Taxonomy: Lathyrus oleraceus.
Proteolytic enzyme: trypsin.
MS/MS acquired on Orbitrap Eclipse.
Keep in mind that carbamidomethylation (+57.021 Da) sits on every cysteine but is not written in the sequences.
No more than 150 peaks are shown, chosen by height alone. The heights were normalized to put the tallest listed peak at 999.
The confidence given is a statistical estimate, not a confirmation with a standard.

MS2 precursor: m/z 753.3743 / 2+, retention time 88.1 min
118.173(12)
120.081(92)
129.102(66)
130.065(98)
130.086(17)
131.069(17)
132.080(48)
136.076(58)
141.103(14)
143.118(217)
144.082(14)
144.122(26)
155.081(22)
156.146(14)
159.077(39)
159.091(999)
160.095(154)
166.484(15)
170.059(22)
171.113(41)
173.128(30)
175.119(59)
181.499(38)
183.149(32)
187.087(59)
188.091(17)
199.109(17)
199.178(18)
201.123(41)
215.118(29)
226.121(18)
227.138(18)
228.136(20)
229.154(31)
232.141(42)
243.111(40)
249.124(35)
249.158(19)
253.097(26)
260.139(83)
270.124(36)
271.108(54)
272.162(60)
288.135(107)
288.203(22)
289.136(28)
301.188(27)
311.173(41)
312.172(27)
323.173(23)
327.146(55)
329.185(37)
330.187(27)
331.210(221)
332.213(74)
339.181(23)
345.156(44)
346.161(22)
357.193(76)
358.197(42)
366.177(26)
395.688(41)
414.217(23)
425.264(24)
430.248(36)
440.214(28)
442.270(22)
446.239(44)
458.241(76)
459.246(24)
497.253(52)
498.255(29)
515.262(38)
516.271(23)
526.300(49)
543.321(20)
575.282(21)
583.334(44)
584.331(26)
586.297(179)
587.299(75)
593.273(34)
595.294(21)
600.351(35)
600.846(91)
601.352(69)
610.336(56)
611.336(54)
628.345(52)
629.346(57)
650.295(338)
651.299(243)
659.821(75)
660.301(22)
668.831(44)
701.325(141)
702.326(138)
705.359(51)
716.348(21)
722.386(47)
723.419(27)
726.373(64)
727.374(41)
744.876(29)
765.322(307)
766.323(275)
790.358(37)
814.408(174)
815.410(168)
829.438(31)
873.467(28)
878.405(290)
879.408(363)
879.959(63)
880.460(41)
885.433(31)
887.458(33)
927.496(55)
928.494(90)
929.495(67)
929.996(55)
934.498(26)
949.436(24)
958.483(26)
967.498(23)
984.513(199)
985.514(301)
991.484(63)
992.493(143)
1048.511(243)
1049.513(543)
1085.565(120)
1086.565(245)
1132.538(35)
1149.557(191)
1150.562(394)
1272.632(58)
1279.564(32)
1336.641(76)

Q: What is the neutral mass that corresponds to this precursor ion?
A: 1504.734 Da; that is (m/z − 1.00728) times 2.

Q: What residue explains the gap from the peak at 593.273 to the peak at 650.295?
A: Observed difference: 57.022. Matching residue: glycine (G). Residue mass: 57.021.

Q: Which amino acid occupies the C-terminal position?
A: Residue: valine (V).

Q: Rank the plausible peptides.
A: GIWTGLLDGM[Oxidation]DGRV
Assignment confidence: 99%

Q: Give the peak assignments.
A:
143.12,a2
144.12,a2 iso1
159.09,immonium W
160.10,immonium W iso1
171.11,b2
272.16,int. TGL
327.15,int. WTG-H2O
331.21,y3
332.21,y3 iso1
339.18,b3-H2O
345.16,int. WTG
346.16,int. WTG iso1
357.19,b3
430.25,a4
446.24,y4
458.24,b4
459.25,b4 iso1
497.25,b5-H2O
498.26,b5-H2O iso1
515.26,b5
575.28,y11++
586.30,y6-CH4SO
587.30,y6-CH4SO iso1
593.27,y5
600.35,a6
610.34,b6-H2O
628.35,b6
650.30,y6
651.30,y6 iso1
701.33,y7-CH4SO
716.35,y13-NH3++
723.42,b7-H2O
765.32,y7
766.32,y7 iso1
814.41,y8-CH4SO
815.41,y8-CH4SO iso1
878.41,y8
927.50,y9-CH4SO
984.51,y10-CH4SO
991.48,y9
1048.51,y10
1085.57,y11-CH4SO
1132.54,y11-NH3
1149.56,y11

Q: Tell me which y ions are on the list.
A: y3, y4, y5, y6, y7, y8, y9, y10 and y11.

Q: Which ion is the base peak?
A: The peak at m/z 159.091 is immonium W: the immonium ion of tryptophan.